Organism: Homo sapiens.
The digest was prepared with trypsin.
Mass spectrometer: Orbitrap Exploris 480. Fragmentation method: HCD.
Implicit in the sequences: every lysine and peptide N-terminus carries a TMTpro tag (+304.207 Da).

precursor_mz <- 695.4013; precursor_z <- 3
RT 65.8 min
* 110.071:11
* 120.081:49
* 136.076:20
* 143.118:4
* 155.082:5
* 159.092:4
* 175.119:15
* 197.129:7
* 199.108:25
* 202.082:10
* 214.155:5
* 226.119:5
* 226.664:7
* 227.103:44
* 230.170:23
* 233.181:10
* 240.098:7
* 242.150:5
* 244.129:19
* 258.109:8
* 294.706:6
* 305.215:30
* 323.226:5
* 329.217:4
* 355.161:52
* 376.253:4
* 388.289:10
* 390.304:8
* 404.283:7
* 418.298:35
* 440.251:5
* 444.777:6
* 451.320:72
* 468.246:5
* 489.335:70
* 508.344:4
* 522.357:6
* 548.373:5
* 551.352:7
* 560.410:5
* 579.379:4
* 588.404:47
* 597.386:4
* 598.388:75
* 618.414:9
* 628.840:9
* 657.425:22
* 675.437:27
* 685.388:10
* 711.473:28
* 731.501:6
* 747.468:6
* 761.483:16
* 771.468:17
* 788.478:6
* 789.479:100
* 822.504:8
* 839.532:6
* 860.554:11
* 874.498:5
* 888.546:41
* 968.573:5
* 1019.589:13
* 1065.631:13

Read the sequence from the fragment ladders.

Charge 3+ and m/z 695.4013 put the neutral mass of the precursor at 2083.182 Da.

Reading from the C-terminal end, the y series starts at water plus a proton (19.018):
y1 451.320: +432.302 = K(+304.21)
y2 598.388: +147.068 = F
y3 711.473: +113.085 = L/I
y4 839.532: +128.059 = Q
y5 968.573: +129.041 = E
y6 1065.631: +97.058 = P
MH+ minus the last y ion: 1018.56 = a gap of unknown composition

The b series is read from the N-terminus and starts from a proton (1.007):
b1 418.298: +417.291 = L/I with the terminal +304.21
b2 489.335: +71.037 = A
b3 588.404: +99.069 = V
b4 675.437: +87.033 = S
b5 789.479: +114.042 = N
b6 888.546: +99.067 = V
b7 1019.589: +131.043 = M

Match: LAVSNVMPEQLFK, calculated mass 2083.200 Da. The ladders do not distinguish L from I.

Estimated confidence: 0.99
Peak identities: F immonium = 120.081, internal-PE-CO = 199.108, internal-SN = 202.082, internal-QL-CO = 214.155, internal-PE = 227.103, internal-EQ-H2O = 240.098, internal-QL = 242.150, internal-EQ = 258.109, whole tag = 305.215, internal-PEQ = 355.161, a1 = 390.304, b1 = 418.298, y1 = 451.320, internal-PEQL = 468.246, b2 = 489.335, a3 = 560.410, b3 = 588.404, y2 = 598.388, b4-H2O = 657.425, b4 = 675.437, y3 = 711.473, a5 = 761.483, b5-H2O = 771.468, b5 = 789.479, y4-NH3 = 822.504, y4 = 839.532, a6 = 860.554, b6 = 888.546, y5 = 968.573, b7 = 1019.589, y6 = 1065.631